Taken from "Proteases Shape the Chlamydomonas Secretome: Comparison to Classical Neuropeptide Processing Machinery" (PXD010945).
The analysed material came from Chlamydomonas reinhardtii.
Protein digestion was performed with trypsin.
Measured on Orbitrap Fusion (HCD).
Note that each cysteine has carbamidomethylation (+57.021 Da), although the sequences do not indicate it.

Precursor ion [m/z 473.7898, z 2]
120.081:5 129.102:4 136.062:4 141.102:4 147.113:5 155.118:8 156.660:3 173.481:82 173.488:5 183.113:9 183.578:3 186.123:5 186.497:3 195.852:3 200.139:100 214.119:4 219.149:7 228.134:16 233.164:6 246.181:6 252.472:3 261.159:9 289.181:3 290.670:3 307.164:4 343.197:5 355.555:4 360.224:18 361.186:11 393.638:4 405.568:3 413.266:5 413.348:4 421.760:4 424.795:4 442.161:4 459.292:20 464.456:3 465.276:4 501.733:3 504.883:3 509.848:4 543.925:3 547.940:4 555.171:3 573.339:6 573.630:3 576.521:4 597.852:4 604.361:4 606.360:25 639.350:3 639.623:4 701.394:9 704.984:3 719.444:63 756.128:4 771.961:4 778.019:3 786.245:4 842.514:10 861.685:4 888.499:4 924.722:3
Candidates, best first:
* NILFVNVK (99%)
Modified residues: none
Formula: C45H75N11O11
Calculated monoisotopic mass: 945.5648 Da
Mass error: +0.3 ppm
Backbone bonds with an ion: 6 of 7
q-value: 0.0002
Source protein: Chalcone-flavonone isomerase family protein (CHLRE_12g517100v5, A0A2K3D3T8)
Observed mass: 945.565 Da
Stretches of unproven order: N1-I2
Peaks accounted for:
a2 200.139
y6 719.444
y5 606.360
y4 459.292
y3 360.224
b2 228.134
internal FVN 361.186
b6 701.394
internal LF 261.159
internal LF-CO 233.164
y2 246.181
y3-NH3 343.197
immonium F 120.081
internal VN-CO 186.123
y1 147.113
y1-H2O 129.102
internal VN 214.119
parent-NH3++ 465.276